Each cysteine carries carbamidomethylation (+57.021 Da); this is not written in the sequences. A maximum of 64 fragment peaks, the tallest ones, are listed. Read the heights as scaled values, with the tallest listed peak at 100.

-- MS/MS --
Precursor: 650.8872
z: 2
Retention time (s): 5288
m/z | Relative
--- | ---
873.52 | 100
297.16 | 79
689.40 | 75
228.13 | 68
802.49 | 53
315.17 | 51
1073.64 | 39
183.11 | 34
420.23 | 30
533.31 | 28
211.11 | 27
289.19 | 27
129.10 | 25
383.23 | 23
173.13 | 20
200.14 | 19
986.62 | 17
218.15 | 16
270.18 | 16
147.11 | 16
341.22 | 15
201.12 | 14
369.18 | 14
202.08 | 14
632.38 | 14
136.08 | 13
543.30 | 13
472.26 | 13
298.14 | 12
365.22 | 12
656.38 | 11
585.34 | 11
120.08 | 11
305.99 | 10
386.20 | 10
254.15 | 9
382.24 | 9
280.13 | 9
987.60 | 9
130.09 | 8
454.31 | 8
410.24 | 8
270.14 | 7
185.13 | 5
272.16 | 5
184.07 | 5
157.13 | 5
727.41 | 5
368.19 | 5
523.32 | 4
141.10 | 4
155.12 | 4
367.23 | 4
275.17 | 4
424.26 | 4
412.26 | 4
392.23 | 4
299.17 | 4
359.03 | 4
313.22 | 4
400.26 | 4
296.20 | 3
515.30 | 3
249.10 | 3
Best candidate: LNSIALGVLMAAK
Posterior probability: 0.99
Other contenders: none
Mass error: +1.1 ppm
Source protein: Phosphate butyryltransferase (ptb, Q18CK4)
Protein positions: 287-299
Organism: Clostridioides difficile
Measured neutral mass: 1299.760 Da
Residues the ladder does not order: L1-N2
Annotated peaks:
y1-H2O	129.10
y1-NH3	130.09
y1	147.11
internal IA-CO	157.13
internal NS-H2O	184.07
internal IA	185.13
a2	200.14
y2-NH3	201.12
internal NS	202.08
b2-NH3	211.11
y2	218.15
b2	228.13
internal LGV	270.18
y3-NH3	272.16
y3	289.19
b3-H2O	297.16
b3-NH3	298.14
b3	315.17
internal ALGV	341.22
internal NSIA	386.20
b4-H2O	410.24
y4	420.23
y5	533.31
y12-H2O^2+	585.34
y6	632.38
y7	689.40
y8	802.49
y9	873.52
y11	1073.64

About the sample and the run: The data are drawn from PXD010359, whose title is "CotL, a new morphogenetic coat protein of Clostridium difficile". The biological material was derived from Clostridioides difficile 630. Conditions of this sample: strain: 630; material: spores; extract: total spore proteins, urea 8 M. Protease used: trypsin. Measured on Q Exactive HF (HCD).